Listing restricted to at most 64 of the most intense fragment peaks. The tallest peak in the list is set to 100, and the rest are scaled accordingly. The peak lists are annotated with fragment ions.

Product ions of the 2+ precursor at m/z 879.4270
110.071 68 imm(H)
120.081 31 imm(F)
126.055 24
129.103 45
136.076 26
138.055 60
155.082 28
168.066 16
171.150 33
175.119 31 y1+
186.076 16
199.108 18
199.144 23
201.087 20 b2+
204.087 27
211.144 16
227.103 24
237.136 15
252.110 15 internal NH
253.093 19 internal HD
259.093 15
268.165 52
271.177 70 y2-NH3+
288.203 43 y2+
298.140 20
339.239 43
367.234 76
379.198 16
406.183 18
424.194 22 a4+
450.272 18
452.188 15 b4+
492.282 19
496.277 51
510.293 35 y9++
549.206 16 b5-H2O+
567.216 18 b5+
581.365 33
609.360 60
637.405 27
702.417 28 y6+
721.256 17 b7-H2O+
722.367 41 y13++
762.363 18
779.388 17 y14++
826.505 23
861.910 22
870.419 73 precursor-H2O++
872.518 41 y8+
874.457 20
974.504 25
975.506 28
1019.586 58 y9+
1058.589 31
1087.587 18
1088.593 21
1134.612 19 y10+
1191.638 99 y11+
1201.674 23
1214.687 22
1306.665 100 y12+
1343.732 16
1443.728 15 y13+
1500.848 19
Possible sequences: {"EANHDGDFGITLAELR": "99%"}
Monoisotopic mass: 1756.8380 Da
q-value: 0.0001
Measured neutral mass: 1756.839 Da

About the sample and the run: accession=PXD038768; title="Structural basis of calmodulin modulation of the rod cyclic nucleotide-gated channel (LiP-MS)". The sample was obtained from Bos taurus. Sample conditions: material: rod outer segment membranes. Peptides were produced with trypsin as the protease. Fragmentation: HCD; instrument: Orbitrap Exploris 480.